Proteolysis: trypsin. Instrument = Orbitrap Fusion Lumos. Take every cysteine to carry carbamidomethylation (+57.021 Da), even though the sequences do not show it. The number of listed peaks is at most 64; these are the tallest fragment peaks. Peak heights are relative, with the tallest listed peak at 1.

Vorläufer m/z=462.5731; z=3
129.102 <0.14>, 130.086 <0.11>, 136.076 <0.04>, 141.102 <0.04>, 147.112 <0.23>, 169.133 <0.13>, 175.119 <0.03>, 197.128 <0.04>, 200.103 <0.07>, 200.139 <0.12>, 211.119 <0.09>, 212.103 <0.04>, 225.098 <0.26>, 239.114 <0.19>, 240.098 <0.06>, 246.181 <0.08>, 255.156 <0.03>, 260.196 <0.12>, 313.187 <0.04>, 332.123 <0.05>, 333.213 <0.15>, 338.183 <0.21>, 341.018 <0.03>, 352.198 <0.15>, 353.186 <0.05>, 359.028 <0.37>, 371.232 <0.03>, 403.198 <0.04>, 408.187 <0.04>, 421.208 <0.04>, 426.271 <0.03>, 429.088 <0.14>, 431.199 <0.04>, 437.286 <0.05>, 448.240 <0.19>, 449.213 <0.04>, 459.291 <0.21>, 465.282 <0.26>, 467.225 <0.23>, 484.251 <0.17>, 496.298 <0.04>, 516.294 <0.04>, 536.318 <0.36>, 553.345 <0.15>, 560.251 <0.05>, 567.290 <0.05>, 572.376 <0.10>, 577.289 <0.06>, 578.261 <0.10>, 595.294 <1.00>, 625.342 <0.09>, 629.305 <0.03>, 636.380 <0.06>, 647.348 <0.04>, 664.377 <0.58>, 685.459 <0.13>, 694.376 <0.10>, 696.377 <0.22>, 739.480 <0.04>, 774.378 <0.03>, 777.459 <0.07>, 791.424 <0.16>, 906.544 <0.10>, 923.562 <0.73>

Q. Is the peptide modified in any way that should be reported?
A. Yes, this peptide has deamidation on N9.

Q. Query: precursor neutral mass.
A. The value is 1384.697 Da, the product of (m/z − 1.00728) and 3.

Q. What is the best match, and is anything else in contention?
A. {"SHLEQPVFN[+0.9840]SVK": "almost certain, 99%"}

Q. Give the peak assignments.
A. 129.102 = y(1)-H2O; 130.086 = y(1)-NH3; 147.112 = y(1); 225.098 = b(2); 246.181 = y(2); 333.213 = y(3); 338.183 = b(3); 448.240 = y(4); 449.213 = b(4)-H2O; 467.225 = b(4); 578.261 = b(5)-NH3; 694.376 = y(6); 774.378 = b(7)-NH3; 791.424 = y(7)

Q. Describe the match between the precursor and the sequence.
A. The error is -0.9 ppm relative to the theoretical m/z of 462.5735.

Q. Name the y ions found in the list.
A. y1, y2, y3, y4, y6 and y7.